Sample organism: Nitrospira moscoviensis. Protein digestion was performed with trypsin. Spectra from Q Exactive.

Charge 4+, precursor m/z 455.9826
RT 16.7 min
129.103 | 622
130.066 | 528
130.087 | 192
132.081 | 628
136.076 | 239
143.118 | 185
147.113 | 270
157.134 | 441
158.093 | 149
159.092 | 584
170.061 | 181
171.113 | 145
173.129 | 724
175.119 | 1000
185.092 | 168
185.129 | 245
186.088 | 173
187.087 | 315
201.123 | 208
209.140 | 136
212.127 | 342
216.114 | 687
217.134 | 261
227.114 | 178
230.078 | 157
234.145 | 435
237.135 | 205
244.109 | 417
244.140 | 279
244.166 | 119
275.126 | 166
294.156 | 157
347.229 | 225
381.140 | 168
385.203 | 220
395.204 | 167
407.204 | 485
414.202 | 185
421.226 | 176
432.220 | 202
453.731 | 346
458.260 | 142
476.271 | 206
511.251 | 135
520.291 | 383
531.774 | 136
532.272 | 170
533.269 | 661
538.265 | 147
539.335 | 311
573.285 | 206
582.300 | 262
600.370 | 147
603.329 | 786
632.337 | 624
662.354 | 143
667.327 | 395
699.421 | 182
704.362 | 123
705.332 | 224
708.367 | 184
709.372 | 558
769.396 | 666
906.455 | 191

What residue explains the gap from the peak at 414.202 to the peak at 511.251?
gap=97.049; residue=proline (P); residue mass=97.053

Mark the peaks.
y1 175.119
y7 769.396
y5 533.269
y6 632.337
a2 157.134
y8++ 453.731
y11++ 582.300
b2 185.129
y7++ 385.203
y4 432.220
y8 906.455
b4 414.202
y10++ iso1 532.272
int. TGVH 395.204
int. GVH 294.156
y1-NH3 158.093
y10++ 531.774
b5 511.251
y13++ 704.362

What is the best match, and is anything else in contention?
LANDPFTGVHHVTAADR [99%]

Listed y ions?
y1, y4, y5, y6, y7, y8, y10, y11 and y13.